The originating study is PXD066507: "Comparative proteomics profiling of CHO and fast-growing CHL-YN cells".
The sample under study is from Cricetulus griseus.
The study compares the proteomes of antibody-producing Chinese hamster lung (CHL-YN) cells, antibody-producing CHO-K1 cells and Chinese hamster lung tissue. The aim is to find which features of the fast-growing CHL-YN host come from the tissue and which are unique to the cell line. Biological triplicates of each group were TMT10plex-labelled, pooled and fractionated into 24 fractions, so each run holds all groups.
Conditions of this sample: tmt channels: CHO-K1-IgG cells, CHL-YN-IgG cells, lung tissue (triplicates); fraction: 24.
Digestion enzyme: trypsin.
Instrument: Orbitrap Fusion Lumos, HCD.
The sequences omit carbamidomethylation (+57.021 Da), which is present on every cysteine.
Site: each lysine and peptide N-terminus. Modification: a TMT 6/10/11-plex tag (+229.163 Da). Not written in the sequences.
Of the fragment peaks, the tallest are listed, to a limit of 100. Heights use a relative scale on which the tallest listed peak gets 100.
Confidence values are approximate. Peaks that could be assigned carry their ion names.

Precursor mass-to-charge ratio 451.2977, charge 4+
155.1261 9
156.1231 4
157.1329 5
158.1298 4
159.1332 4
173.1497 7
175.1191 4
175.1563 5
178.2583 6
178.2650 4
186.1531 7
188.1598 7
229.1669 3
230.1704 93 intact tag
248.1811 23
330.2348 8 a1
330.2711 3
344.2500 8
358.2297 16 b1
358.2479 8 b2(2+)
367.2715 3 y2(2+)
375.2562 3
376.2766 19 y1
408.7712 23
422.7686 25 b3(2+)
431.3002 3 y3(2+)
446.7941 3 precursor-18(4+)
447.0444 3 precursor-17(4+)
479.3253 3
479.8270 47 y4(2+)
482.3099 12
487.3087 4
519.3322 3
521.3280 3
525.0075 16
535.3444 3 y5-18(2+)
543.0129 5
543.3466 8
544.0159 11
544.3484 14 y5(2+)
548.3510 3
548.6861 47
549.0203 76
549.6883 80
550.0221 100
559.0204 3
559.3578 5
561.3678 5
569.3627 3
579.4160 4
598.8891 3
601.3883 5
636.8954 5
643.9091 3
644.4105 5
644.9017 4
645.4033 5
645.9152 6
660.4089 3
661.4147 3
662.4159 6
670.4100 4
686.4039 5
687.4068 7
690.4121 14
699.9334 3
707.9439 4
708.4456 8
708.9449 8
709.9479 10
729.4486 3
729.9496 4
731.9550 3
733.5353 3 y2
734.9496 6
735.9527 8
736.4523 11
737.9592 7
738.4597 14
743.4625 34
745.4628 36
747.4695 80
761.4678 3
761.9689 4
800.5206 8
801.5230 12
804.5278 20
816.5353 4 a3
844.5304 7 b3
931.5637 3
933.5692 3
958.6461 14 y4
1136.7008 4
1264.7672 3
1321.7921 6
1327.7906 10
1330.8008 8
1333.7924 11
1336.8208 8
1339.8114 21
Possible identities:
* QKEPQKK [probable]
Modifications: only the fixed ones
Formula: C70[13C]16H148N16[15N]4O20
Calculated mass: 1801.1597 Da
Intensity explained: 22%
Bonds covered: 6 of 6
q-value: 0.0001
Neutral mass: 1801.162 Da